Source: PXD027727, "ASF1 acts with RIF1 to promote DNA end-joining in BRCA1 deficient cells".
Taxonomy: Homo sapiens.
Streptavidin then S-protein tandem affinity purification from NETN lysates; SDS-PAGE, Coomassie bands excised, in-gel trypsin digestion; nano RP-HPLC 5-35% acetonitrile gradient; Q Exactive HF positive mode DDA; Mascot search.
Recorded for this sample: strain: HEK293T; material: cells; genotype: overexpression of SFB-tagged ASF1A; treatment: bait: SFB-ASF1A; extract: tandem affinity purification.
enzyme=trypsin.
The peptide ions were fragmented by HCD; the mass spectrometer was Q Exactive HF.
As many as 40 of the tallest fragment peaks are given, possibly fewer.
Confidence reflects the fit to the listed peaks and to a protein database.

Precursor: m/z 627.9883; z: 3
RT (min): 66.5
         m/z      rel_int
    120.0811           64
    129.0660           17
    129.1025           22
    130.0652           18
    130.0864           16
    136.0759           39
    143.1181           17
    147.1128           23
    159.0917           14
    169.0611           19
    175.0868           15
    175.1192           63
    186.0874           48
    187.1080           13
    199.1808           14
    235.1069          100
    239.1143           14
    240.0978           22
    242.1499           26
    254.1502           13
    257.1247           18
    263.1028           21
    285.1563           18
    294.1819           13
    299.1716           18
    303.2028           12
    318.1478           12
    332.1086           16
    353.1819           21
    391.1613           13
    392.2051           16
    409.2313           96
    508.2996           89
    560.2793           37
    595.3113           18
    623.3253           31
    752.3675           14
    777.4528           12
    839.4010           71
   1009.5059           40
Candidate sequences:
#1 DFQQLLQGISEDVPHR 0.99
Modifications: none; Mass error: +2.7 ppm; Cleavages seen: 9 of 15; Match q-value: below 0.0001; From protein: Integrator complex subunit 6 (INTS6, Q9UL03); Protein positions: 500-515; Observed mass: 1880.943 Da; Order not fixed by the main ion series: D1-F2, Q4-Q7, G8-I9, P14-H15
Peak assignments: 235.11 (a2), 409.23 (y3), 508.30 (y4), 839.40 (y7), 120.08 (F immonium), 175.12 (y1), 186.09 (internal-QG), 1009.51 (y9), 560.28 (y10-H2O++), 623.33 (y5), 242.15 (internal-QL), 263.10 (b2), 299.17 (internal-LQG), 257.12 (internal-QQ), 392.21 (y3-NH3), 332.11 (internal-SED), 752.37 (y6), 391.16 (b3)